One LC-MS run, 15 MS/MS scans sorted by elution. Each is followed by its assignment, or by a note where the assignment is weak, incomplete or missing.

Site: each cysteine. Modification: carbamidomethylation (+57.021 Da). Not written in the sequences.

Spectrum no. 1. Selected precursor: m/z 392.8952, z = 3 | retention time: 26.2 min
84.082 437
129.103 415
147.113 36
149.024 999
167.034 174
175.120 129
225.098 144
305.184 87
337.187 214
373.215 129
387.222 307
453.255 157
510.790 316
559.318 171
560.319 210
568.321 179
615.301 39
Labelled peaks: [(175.120, "y1"), (305.184, "b5^2"), (387.222, "precursor-17^3"), (453.255, "b4"), (510.790, "y10^2"), (568.321, "y6")]
Proposed sequence: RPQARPAAGPR - 0.90
Bond coverage: 4 of 10
Protein: Pseudouridine synthase (rluE, A0A140FWR7)
Taxon: Pseudomonas putida

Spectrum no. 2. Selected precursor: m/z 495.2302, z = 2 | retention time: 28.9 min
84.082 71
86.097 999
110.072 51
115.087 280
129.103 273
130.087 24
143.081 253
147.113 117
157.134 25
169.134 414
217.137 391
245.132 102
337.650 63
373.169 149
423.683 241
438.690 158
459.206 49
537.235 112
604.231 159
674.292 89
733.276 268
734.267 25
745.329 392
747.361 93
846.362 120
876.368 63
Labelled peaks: [(84.082, "imm(K-17)"), (86.097, "imm(L/I)"), (110.072, "imm(H)"), (129.103, "y1-18"), (130.087, "y1-17"), (147.113, "y1"), (217.137, "a2"), (245.132, "b2"), (337.650, "y5^2"), (373.169, "y6^2"), (438.690, "y7^2"), (537.235, "y4"), (674.292, "y5"), (745.329, "y6"), (876.368, "y7")]
Proposed sequence: LMAHCTEK - 0.99
Bond coverage: 5 of 7
Protein: D-2-hydroxyglutarate dehydrogenase (ydiJ, Q88EH0)
Taxon: Pseudomonas putida

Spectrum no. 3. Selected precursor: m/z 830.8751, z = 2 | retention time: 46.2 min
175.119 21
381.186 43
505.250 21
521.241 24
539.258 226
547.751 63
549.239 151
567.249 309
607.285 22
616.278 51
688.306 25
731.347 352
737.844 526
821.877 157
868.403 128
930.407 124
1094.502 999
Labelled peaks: [(175.119, "y1"), (381.186, "int VGSH"), (505.250, "y4"), (539.258, "a6"), (547.751, "y9^2"), (549.239, "b6-18"), (567.249, "b6"), (607.285, "y10-18^2"), (616.278, "y10^2"), (688.306, "y12^2"), (731.347, "y6"), (737.844, "y13^2"), (821.877, "precursor-18^2"), (868.403, "y7"), (930.407, "b9"), (1094.502, "y9")]
Proposed sequence: ADVGSHPEHPEICGR - 0.99
Bond coverage: 8 of 14
Protein: Isoleucine--tRNA ligase (ileS, Q88Q92)
Taxon: Pseudomonas putida

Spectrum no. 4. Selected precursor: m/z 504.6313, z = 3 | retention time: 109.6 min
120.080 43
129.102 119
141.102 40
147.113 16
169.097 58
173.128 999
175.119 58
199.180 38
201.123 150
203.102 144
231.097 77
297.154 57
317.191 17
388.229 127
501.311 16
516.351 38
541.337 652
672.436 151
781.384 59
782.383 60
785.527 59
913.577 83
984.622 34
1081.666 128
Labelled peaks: [(129.102, "y1-18"), (141.102, "int PA-28"), (147.113, "y1"), (169.097, "int PA"), (173.128, "a2"), (201.123, "b2"), (203.102, "int TE-28"), (231.097, "int TE"), (297.154, "int PAGA"), (516.351, "y5"), (541.337, "y12^2"), (672.436, "y7"), (785.527, "y8"), (913.577, "y10"), (984.622, "y11"), (1081.666, "y12")]
Proposed sequence: SITEPAGALGVAGIKK - 0.99
Bond coverage: 8 of 15
Protein: L-threonine dehydratase (ilvA-II, Q88CN1)
Taxon: Pseudomonas putida

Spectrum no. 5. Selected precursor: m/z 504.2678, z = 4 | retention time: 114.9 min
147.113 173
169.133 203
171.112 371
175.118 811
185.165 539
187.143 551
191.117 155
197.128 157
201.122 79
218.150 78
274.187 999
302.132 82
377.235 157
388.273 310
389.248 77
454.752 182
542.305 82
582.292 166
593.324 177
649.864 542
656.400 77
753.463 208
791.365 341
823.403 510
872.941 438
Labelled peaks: [(147.113, "y1"), (171.112, "b2"), (201.122, "y2-17"), (218.150, "y2"), (377.235, "y7^2"), (582.292, "y15^3"), (656.400, "y6"), (753.463, "y7"), (823.403, "y14^2"), (872.941, "y15^2")]
Proposed sequence: IGVVDEFEKDEPPKNVAK - 0.90
Bond coverage: 7 of 17
Protein: Fe-S-oxidoreductase (PP_5042, Q88CY7)
Taxon: Pseudomonas putida

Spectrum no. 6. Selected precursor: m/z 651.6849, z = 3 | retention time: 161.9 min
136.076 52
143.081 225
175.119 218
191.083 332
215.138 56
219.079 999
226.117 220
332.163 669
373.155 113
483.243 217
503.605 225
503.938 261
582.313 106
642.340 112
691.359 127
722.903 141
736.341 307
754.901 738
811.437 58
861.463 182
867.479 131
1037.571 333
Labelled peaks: [(175.119, "y1"), (191.083, "a2"), (215.138, "int LT"), (219.079, "b2"), (226.117, "int PQ"), (332.163, "b3"), (373.155, "int PQM(ox)"), (483.243, "y4"), (582.313, "y5"), (642.340, "y12^2"), (722.903, "y14-64^2"), (754.901, "y14^2"), (811.437, "y15^2"), (861.463, "b16^2"), (867.479, "y8"), (1037.571, "y10")]
Proposed sequence: SMILPQM(ox)VGLTIAVHNGR - 0.99
Bond coverage: 10 of 17
Protein: Small ribosomal subunit protein uS19 (rpsS, Q88QN1)
Taxon: Pseudomonas putida

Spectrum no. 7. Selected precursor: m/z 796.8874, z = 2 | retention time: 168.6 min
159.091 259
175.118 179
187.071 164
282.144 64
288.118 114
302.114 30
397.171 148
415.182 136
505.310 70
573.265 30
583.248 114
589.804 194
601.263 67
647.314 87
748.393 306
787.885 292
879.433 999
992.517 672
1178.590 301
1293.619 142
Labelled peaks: [(159.091, "imm(W)"), (175.118, "y1"), (187.071, "b2"), (282.144, "b3-18"), (302.114, "int DW"), (397.171, "b4-18"), (415.182, "b4"), (505.310, "y4"), (573.265, "a5"), (583.248, "b5-18"), (589.804, "y9^2"), (601.263, "b5"), (647.314, "y10^2"), (748.393, "y6"), (787.885, "precursor-18^2"), (879.433, "y7"), (992.517, "y8"), (1178.590, "y9"), (1293.619, "y10")]
Proposed sequence: EGLDWLMNETTKR - 0.99
Bond coverage: 8 of 12
Protein: DNA gyrase subunit B (gyrB, P13364)
Taxon: Pseudomonas putida

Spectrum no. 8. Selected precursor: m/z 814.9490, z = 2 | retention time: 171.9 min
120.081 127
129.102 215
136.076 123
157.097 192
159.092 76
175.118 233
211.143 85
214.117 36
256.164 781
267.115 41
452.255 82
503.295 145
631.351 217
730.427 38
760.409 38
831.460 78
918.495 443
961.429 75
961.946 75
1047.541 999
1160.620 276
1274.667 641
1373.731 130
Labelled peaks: [(129.102, "a2"), (157.097, "b2"), (175.118, "y1"), (214.117, "int VN"), (256.164, "b3"), (452.255, "b5-17"), (503.295, "y4"), (631.351, "y5"), (730.427, "y6"), (831.460, "y7"), (918.495, "y8"), (1047.541, "y9"), (1160.620, "y10"), (1274.667, "y11"), (1373.731, "y12")]
Proposed sequence: GVVVNIESTVQSIQR - 0.99
Bond coverage: 11 of 14
Protein: Cell division protein FtsA (ftsA, Q88N72)
Taxon: Pseudomonas putida

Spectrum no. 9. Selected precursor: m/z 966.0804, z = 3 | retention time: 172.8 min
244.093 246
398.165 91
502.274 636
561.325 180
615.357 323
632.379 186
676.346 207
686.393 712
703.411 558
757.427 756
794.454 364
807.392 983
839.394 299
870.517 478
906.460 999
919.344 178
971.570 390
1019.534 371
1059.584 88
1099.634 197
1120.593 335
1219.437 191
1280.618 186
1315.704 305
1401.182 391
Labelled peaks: [(244.093, "int EN"), (398.165, "int GENP"), (561.325, "y5"), (676.346, "y6"), (807.392, "y7"), (839.394, "y15^2"), (906.460, "y8"), (919.344, "b8"), (1019.534, "y9"), (1120.593, "y10"), (1219.437, "b11"), (1280.618, "y11")]
Proposed sequence: DGTCDLQEGENPDANCTLVMDAETLK - 0.90
Bond coverage: 9 of 25
Protein: SCP2 domain-containing protein (PP_3924, Q88G02)
Taxon: Pseudomonas putida

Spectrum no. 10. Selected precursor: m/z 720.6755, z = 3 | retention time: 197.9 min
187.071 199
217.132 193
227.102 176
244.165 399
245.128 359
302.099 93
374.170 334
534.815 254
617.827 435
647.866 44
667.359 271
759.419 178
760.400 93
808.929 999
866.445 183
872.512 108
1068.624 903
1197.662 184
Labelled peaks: [(302.099, "int GED"), (617.827, "y11^2"), (667.359, "y12^2"), (760.400, "y13^2"), (808.929, "y14^2"), (866.445, "y15^2")]
Proposed sequence: (pyro)-QMGEDPWVAITARYPEGTR - 0.90
Bond coverage: 5 of 18
Protein: 30S ribosomal protein S1 (rpsA, Q88M03)
Taxon: Pseudomonas putida

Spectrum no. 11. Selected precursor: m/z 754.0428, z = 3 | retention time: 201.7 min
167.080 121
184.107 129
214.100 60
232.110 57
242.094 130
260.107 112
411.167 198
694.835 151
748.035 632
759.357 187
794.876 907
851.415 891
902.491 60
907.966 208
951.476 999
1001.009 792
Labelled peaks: [(232.110, "a2"), (242.094, "b2-18"), (260.107, "b2"), (694.835, "y12^2"), (748.035, "precursor-18^3"), (759.357, "y13^2"), (794.876, "y14^2"), (851.415, "y15^2"), (907.966, "y16^2"), (951.476, "y17^2"), (1001.009, "y18^2")]
Proposed sequence: QMVSLLAEYGANRDFSFVGR - 0.90
Bond coverage: 7 of 19
Protein: Aminotransferase (tyrB, Q88LG1)
Taxon: Pseudomonas putida

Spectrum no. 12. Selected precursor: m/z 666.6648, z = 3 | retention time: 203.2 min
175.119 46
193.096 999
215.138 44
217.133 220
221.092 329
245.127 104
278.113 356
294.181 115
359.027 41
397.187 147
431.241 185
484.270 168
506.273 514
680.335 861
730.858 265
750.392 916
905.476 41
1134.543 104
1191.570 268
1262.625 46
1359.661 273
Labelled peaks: [(193.096, "a2"), (215.138, "int IT"), (221.092, "b2"), (278.113, "b3"), (294.181, "y2"), (431.241, "y3"), (680.335, "y13^2"), (730.858, "y14^2"), (905.476, "y7"), (1134.543, "y10"), (1191.570, "y11"), (1262.625, "y12"), (1359.661, "y13")]
Proposed sequence: GYGFITPAGGGDDLFVHFK - 0.99
Bond coverage: 10 of 18
Protein: Nucleic acid cold-shock chaperone (cspA-II, Q88K29)
Taxon: Pseudomonas putida

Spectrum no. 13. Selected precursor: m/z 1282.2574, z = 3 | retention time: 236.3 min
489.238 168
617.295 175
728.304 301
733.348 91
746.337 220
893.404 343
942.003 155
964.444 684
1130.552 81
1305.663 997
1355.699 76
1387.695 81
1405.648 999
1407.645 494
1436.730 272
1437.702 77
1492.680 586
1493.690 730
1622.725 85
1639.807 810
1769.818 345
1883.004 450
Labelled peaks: [(489.238, "y4"), (617.295, "y5"), (746.337, "y6"), (893.404, "y7"), (964.444, "y8"), (1405.648, "y12"), (1492.680, "y13"), (1493.690, "y13 13C")]
Proposed sequence: (pyro)-QIAEQYPHLANGIEVTDDVFESPACIAFEQAENR - 0.60

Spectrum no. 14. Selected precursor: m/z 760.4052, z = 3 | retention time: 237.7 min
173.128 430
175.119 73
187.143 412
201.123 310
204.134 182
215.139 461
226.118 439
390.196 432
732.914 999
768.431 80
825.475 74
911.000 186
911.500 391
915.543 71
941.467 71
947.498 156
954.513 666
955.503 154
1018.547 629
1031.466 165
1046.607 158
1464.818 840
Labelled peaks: [(173.128, "int SL-28"), (201.123, "int SL"), (204.134, "y2"), (226.118, "b3-18"), (390.196, "y4"), (732.914, "y14^2"), (768.431, "y15^2"), (911.000, "y18^2"), (911.500, "y18^2 13C"), (915.543, "y9"), (954.513, "y19^2"), (1018.547, "y21^2"), (1464.818, "y14")]
Proposed sequence: GSVGASGDLAPLAHMSLVLLGEGK - 0.90
Bond coverage: 8 of 23
Protein: Histidine ammonia-lyase (hutH, Q88CZ7)
Taxon: Pseudomonas putida

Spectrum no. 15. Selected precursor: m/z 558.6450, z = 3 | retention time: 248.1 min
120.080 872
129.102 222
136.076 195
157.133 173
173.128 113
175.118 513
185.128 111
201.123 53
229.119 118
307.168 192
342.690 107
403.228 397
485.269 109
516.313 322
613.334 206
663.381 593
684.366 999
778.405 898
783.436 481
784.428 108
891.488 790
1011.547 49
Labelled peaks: [(120.080, "imm(F)"), (175.118, "y1"), (201.123, "int ID-28"), (229.119, "int ID"), (307.168, "b6^2"), (342.690, "b7^2"), (403.228, "y3"), (485.269, "b5"), (516.313, "y4"), (613.334, "b6"), (663.381, "y5"), (684.366, "b7"), (778.405, "y6"), (783.436, "b8"), (891.488, "y7"), (1011.547, "b10")]
Proposed sequence: KGEGLQAVIDFIVER - 0.99
Bond coverage: 9 of 14
Protein: Urease accessory protein UreG (ureG, Q88J00)
Taxon: Pseudomonas putida

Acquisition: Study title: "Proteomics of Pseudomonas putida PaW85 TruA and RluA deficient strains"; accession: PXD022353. The sample was taken from Pseudomonas putida KT2440. Experimental condition: strain: PaW85 (KT2440 isogenic); material: whole cells; genotype: rluA deletion; medium: M9 glucose + casamino acids; time: mid-log phase. The peptides come from proteins digested with trypsin. Spectra were acquired on LTQ Orbitrap XL.